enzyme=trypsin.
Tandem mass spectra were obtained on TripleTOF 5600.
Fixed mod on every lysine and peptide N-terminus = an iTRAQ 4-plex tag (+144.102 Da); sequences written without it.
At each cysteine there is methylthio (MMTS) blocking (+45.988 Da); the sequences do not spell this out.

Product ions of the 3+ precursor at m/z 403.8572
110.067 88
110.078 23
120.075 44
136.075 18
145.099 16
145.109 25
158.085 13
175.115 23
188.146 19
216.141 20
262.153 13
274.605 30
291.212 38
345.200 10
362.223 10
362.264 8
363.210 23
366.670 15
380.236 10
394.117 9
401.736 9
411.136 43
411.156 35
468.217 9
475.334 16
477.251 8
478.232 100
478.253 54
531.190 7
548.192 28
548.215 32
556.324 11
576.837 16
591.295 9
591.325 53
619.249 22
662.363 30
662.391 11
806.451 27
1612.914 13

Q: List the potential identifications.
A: AFDLAHCSR
Reliability: 85%
Other candidates: AFDIAHCSR - 10%
The sequence fits with Ile and with Leu.

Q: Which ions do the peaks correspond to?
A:
intact tag 145.109
y2 262.153
y4^2+ 274.605
b2-H2O 345.200
b2 363.210
y6^2+ 366.670
y3-NH3 394.117
y3 411.156
b3 478.253
y4-NH3 531.190
y4 548.215
b4 591.325
y5 619.249
b5 662.363

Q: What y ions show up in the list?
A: y2, y3, y4, y5 and y6.

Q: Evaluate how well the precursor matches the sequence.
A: Calculated m/z: 403.8590; error: -4.5 ppm.

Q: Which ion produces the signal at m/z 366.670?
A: m/z 366.670 is due to y6^2+, that is, the last 6 residues (LAHCSR), charge 2+.